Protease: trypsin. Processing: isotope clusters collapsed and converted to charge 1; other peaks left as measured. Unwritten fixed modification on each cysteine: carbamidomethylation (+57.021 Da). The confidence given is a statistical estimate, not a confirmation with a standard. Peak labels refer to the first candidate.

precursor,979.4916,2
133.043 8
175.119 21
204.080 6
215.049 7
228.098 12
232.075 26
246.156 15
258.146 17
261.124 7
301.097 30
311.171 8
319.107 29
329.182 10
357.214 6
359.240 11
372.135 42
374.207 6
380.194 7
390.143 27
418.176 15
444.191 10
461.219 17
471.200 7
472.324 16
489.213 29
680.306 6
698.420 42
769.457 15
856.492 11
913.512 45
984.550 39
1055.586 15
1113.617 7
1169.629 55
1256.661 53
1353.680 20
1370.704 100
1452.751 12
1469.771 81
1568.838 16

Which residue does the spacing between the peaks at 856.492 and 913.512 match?
They sit 57.020 apart, and that matches glycine (G) (residue mass 57.021).

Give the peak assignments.
133.043 (imm. C(cam)), 175.119 (y(1)), 204.080 (a(2)), 232.075 (b(2)), 246.156 (y(2)), 258.146 (int SAV), 301.097 (b(3)-H2O), 319.107 (b(3)), 357.214 (int SAVV), 359.240 (y(3)), 372.135 (b(4)-H2O), 390.143 (b(4)), 418.176 (int CSAV), 461.219 (a(5)), 471.200 (b(5)-H2O), 472.324 (y(4)), 489.213 (b(5)), 698.420 (y(6)), 769.457 (y(7)), 856.492 (y(8)), 913.512 (y(9)), 984.550 (y(10)), 1055.586 (y(11)), 1169.629 (y(13)), 1256.661 (y(14)), 1353.680 (y(15)-NH3), 1370.704 (y(15)), 1452.751 (y(16)-NH3), 1469.771 (y(16)), 1568.838 (y(17))

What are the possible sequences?
ACSAVVNSGGAAGSAPELLAR [0.99]

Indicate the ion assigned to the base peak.
What appears at m/z 1370.704 is y(15), namely the last 15 residues (NSGGAAGSAPELLAR), charge 1+.

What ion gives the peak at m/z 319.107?
m/z 319.107 is due to b(3), that is, the first 3 residues (ACS), charge 1+.

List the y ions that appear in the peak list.
y1, y2, y3, y4, y6, y7, y8, y9, y10, y11, y13, y14, y15, y16 and y17.